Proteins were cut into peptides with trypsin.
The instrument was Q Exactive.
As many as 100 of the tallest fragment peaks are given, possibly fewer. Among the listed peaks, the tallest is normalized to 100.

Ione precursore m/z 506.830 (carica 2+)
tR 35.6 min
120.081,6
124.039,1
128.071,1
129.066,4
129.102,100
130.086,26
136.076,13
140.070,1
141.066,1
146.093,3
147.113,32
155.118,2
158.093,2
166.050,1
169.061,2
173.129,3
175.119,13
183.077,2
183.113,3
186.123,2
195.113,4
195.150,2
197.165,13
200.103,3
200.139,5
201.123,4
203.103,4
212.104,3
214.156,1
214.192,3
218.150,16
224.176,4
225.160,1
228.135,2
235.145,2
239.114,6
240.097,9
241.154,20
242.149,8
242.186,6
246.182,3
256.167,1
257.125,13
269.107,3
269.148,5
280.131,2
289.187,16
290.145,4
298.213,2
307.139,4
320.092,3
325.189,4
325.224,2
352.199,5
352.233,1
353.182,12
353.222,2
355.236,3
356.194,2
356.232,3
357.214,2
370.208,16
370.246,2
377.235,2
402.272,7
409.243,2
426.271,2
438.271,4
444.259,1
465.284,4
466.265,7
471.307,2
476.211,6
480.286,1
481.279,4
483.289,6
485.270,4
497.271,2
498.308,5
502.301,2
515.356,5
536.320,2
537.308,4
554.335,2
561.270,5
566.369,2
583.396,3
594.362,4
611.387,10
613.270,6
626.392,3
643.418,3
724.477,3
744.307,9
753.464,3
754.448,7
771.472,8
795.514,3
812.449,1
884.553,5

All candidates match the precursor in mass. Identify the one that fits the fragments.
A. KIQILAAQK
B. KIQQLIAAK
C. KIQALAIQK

Option B.

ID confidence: 99%
Interpreted peaks: 129.102 (y1-H2O); 147.113 (y1); 130.086 (y1-NH3); 218.150 (y2); 289.187 (y3); 370.208 (internal IQQ); 611.387 (b5); 771.472 (y7); 402.272 (y4); 754.448 (y7-NH3); 242.186 (b2); 200.139 (y2-H2O); 884.553 (y8); 498.308 (b4); 515.356 (y5); 481.279 (b4-NH3); 594.362 (b5-NH3); 224.176 (b2-H2O); 201.123 (y2-NH3); 214.192 (a2); 355.236 (internal QLI); 643.418 (y6); 795.514 (b7); 724.477 (b6); 626.392 (y6-NH3); 583.396 (a5); 298.213 (internal LIA); 353.222 (b3-NH3); 426.271 (internal QLIA); 370.246 (b3); 225.160 (b2-NH3); 480.286 (b4-H2O); 352.233 (b3-H2O); 256.167 (internal IAA)